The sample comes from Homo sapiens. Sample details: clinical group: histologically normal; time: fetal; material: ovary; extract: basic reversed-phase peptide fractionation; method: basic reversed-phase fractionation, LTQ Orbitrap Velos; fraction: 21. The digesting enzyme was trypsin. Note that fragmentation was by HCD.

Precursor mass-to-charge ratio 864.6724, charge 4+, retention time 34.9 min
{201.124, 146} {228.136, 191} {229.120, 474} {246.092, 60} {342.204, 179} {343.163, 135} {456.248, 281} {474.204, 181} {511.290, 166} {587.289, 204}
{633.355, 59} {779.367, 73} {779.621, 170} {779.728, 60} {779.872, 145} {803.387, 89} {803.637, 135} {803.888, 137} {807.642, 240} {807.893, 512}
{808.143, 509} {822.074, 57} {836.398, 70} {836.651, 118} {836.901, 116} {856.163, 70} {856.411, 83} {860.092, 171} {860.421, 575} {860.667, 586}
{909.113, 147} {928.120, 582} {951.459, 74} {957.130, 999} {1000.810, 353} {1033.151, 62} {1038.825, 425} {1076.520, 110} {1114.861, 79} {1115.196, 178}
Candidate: IDINMSGFNETDDLKRAESMLQQADKLGC(+57.02)R
Estimated confidence: 90%
Modifications: carbamidomethylation on C29; Molecular formula: C142H235N43O51S3; Calculated mass: 3454.6279 Da; Mass error: +9.4 ppm; Explained intensity: 92%
Identified fragments: 633.36 y5, 803.89 y14²⁺, 822.07 y21³⁺, 860.09 y22³⁺, 909.11 y23³⁺, 928.12 y24³⁺, 957.13 y25³⁺, 1000.81 y26³⁺, 1038.83 y27³⁺, 779.37 y27⁴⁺, 1076.52 y28³⁺, 807.64 y28⁴⁺, 1114.86 y29³⁺, 836.40 y29⁴⁺, 229.12 b2, 342.20 b3, 456.25 b4, 587.29 b5, 201.12 a2, 860.42 prec-NH3⁴⁺, 228.14 int(IN), 246.09 int(NM), 343.16 int(DIN), 474.20 int(DINM), 779.62 y27⁴⁺ iso1, 779.87 y27⁴⁺ iso2, 807.89 y28⁴⁺ iso1, 808.14 y28⁴⁺ iso2, 836.65 y29⁴⁺ iso1, 836.90 y29⁴⁺ iso2, 860.67 prec-NH3⁴⁺ iso1, 1115.20 y29³⁺ iso1